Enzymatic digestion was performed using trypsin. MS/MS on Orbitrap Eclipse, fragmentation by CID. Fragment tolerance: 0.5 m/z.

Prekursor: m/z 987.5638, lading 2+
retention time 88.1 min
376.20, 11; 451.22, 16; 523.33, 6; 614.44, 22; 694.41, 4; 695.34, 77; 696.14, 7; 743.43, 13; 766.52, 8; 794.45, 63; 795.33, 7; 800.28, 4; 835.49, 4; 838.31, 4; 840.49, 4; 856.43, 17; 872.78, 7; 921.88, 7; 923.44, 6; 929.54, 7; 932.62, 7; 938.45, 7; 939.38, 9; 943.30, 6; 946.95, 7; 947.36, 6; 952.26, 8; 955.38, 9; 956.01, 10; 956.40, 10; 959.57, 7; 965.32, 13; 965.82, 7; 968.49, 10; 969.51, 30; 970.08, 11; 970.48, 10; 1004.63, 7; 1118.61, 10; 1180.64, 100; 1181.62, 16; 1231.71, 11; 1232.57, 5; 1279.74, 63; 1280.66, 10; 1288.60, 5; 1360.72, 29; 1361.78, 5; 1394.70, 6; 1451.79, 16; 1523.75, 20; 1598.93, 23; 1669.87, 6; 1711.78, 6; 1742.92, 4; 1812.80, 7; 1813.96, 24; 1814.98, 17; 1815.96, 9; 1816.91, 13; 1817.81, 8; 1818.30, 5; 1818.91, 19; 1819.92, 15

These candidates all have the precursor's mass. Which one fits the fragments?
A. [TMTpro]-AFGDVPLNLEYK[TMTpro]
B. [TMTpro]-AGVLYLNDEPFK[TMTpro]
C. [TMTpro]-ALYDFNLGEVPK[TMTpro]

Candidate A. Matched b and y ions stand at 20 for A, 9 for B and 7 for C.

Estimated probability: 99%
Annotated peaks:
m/z 1180.64: y7
m/z 695.34: b4
m/z 794.45: b5
m/z 1279.74: y8
m/z 1360.72: b10
m/z 1598.93: y11
m/z 614.44: y2
m/z 1523.75: b11
m/z 856.43: y4
m/z 1181.62: y7 iso1
m/z 1451.79: y10
m/z 451.22: y1
m/z 743.43: y3
m/z 1231.71: b9
m/z 376.20: b1
m/z 1280.66: y8 iso1
m/z 1118.61: b8
m/z 970.48: y5
m/z 766.52: a5
m/z 1004.63: b7
m/z 795.33: b5 iso1
m/z 1394.70: y9
m/z 523.33: b2
m/z 1232.57: b9 iso1
m/z 1361.78: b10 iso1